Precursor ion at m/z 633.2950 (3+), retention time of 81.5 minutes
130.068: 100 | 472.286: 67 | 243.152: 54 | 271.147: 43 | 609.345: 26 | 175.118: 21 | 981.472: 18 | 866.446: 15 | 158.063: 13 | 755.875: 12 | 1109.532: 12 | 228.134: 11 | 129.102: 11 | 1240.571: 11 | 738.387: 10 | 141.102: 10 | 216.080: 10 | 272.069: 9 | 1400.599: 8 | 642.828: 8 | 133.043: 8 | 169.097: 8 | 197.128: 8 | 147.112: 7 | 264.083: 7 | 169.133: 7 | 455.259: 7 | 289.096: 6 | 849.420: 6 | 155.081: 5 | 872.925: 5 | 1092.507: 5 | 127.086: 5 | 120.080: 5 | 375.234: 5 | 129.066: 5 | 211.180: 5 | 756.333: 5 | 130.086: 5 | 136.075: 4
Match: (+26)-MLVQC(cam)MQDQEHPSIR
Probability: 0.90
Alternatives: nothing close
Modified residues: an acetaldehyde adduct on the N-terminus and carbamidomethylation on C5
Calculated monoisotopic mass: 1896.8645 Da
Explained intensity: 76%
Bond coverage: 12 of 14
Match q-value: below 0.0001
Fragment annotation: 130.068 (a1+) | 133.043 (Imm-C(cam)) | 158.063 (b1+) | 175.118 (y1+) | 228.134 (y4-NH3++) | 243.152 (a2+) | 271.147 (b2+) | 289.096 (internal-QC(cam)) | 375.234 (y3+) | 455.259 (y4-NH3+) | 472.286 (y4+) | 609.345 (y5+) | 738.387 (y6+) | 849.420 (y7-NH3+) | 866.446 (y7+) | 981.472 (y8+) | 1092.507 (y9-NH3+) | 1109.532 (y9+) | 1240.571 (y10+) | 1400.599 (y11+)

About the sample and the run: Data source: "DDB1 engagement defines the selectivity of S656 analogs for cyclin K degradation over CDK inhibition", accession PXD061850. The sample is from Homo sapiens. Conditions of this sample: strain: OCI-AML5; material: cells. Protease for the digest: trypsin. Acquisition details: instrument Q Exactive HF, fragmentation HCD.